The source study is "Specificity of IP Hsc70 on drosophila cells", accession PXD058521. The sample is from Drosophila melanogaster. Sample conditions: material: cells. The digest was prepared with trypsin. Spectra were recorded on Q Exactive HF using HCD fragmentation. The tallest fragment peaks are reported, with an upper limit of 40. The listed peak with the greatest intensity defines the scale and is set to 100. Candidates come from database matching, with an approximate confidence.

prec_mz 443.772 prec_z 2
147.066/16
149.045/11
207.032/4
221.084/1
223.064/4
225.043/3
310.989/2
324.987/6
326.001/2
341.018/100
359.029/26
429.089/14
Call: TAINILNK, probability 0.60
Ion assignments: none